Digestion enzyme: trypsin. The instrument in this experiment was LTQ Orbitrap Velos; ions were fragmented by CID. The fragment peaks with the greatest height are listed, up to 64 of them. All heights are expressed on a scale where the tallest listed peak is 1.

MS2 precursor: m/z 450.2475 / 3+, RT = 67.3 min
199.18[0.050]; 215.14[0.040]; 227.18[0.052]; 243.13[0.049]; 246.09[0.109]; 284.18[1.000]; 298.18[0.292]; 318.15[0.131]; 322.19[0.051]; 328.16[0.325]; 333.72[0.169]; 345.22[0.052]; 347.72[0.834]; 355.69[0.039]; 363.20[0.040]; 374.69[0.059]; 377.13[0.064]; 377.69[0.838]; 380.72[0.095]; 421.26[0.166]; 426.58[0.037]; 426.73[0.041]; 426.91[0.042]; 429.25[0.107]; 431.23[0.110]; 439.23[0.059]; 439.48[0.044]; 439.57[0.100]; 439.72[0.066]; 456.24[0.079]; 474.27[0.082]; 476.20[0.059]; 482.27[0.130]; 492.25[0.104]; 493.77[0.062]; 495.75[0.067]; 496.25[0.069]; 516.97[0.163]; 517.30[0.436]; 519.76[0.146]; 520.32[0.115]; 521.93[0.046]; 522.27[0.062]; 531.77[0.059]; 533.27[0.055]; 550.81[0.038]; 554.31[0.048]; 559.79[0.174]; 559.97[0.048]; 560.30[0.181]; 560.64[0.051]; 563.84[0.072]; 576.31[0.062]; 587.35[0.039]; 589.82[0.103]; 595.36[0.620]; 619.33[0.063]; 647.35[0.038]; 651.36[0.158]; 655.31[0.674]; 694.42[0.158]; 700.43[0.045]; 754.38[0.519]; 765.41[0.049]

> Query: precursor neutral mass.
The value is 1347.721 Da, the product of (m/z − 1.00728) and 3.

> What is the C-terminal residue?
Lysine (K).

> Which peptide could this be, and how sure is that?
  VREPIVYEICK - 0.99

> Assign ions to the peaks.
363.20 y3; 492.25 y4; 655.31 y5; 328.16 y5++; 754.38 y6; 377.69 y6++; 482.27 b4; 595.36 b5; 298.18 b5++; 694.42 b6; 347.72 b6++; 429.25 b7++; 493.77 b8++; 215.14 internal EI-CO; 243.13 internal EI